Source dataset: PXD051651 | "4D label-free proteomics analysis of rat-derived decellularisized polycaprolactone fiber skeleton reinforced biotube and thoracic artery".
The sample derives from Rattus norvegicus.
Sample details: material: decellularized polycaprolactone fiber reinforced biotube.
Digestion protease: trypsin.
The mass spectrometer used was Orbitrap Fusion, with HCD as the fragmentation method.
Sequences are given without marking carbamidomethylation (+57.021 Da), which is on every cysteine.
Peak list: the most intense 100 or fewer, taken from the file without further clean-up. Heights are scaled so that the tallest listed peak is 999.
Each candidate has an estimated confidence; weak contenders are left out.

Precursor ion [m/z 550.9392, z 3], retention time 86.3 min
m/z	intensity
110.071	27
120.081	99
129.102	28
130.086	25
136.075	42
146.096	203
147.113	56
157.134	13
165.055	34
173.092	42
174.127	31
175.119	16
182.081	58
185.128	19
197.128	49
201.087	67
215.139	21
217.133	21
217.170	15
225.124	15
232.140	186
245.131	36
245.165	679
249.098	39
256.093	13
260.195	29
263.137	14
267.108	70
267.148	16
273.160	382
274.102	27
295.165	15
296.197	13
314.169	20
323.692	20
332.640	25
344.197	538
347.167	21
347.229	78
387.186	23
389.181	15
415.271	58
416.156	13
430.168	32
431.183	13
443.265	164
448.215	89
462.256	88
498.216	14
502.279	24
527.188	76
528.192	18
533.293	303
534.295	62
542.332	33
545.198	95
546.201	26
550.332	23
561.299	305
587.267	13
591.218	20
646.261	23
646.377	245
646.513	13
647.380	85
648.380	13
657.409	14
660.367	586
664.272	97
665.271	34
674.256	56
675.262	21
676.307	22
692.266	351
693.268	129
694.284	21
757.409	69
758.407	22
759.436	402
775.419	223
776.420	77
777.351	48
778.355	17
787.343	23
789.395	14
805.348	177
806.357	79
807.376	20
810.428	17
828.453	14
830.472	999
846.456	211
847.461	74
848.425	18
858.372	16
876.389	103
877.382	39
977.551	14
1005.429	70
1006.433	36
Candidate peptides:
1. EHYDFLAELADSLK, 99%
Chemical formula: C75H111N17O25
Precursor error: +1.3 ppm
Protein's organism: Rattus norvegicus
Residues whose order the peaks leave open: E1-H2
Peak annotations:
y1	147.113
y2	260.195
y3	347.229
y4	462.256
y5	533.293
y5(2+)	267.148
y6	646.377
y6(2+)	323.692
y7	775.419
y8	846.456
b2	267.108
b3	430.168
b4	545.198
b5	692.266
b6	805.348
b7	876.389
b8	1005.429
y1-18	129.102
y1-17	130.086
y7-18	757.409
b2-18	249.098
b4-18	527.188
b5-18	674.256
b6-18	787.343
b7-18	858.372
a5	664.272
a6	777.351
internal ADS-18	256.093
internal ADS	274.102
internal LAE	314.169
internal LADS	387.186
internal HYD	416.156
immonium H	110.071
immonium F	120.081
immonium Y	136.075
b4-18 isotope	528.192
y5 isotope	534.295
b4 isotope	546.201
y6 isotope	647.380
y6 2nd isotope	648.380
a5 isotope	665.271
b5-18 isotope	675.262
b5 isotope	693.268
y7-18 isotope	758.407
y7 isotope	776.420
a6 isotope	778.355
b6 isotope	806.357
y8 isotope	847.461
b8 isotope	1006.433